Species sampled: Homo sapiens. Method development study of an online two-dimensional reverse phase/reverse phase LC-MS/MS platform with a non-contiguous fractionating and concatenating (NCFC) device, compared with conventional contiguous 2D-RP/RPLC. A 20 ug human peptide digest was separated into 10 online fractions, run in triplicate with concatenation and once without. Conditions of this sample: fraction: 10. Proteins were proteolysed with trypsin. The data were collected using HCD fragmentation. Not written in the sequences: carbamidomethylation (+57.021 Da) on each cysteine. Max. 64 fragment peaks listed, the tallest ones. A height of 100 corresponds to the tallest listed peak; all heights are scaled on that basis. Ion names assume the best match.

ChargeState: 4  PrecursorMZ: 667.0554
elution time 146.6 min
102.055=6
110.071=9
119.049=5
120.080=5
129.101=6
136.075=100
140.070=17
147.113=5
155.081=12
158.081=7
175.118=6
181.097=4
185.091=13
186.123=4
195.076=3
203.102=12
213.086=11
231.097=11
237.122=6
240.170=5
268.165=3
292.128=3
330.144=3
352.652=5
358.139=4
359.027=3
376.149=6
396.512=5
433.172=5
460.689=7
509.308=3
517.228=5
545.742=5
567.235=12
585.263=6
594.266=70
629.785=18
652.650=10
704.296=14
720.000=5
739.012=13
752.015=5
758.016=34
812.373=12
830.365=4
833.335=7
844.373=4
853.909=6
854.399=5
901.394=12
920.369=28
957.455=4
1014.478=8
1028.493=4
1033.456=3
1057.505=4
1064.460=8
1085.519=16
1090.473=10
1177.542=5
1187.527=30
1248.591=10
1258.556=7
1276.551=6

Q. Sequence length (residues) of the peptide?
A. Residues: 24.

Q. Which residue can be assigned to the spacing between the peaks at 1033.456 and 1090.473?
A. Gap 57.017: glycine (G), residue mass 57.021.

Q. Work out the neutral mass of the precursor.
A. Neutral mass = 4 × (m/z − 1.00728) = 2664.192 Da.

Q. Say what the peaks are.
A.
  136.075 imm. Y
  594.266 y10^2+
  758.016 y21^3+
  1187.527 y10
  920.369 y7
  629.785 y11^2+
  704.296 y5
  739.012 y20^3+
  203.102 a2
  812.373 y22^3+
  155.081 int(PG)
  567.235 y4
  231.097 b2
  213.086 b2-H2O
  652.650 y17^3+
  1090.473 y9
  110.071 imm. H
  833.335 y6
  1258.556 y11
  460.689 y7^2+
  1276.551 b12-H2O
  585.263 y10-H2O^2+
  376.149 b3-H2O
  102.055 a1
  175.118 y1
  396.512 y10^3+
  352.652 y5^2+
  433.172 b4-H2O
  545.742 y9^2+
  517.228 y8^2+
  720.000 y19^3+
  1033.456 y8
  268.165 int(PGI)

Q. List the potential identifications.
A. ETYGGSDLREDAIAPGISEHTCMR (confidence 99%)

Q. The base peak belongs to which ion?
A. m/z 136.075 is due to imm. Y, that is, the immonium ion of tyrosine.

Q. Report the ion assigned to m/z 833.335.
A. m/z 833.335 is identified as y6, representing the last 6 residues (EHTCMR), charge 1+.

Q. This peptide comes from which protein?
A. V-set and immunoglobulin domain-containing protein 2 (VSIG2, Q96IQ7), residues 276 to 299.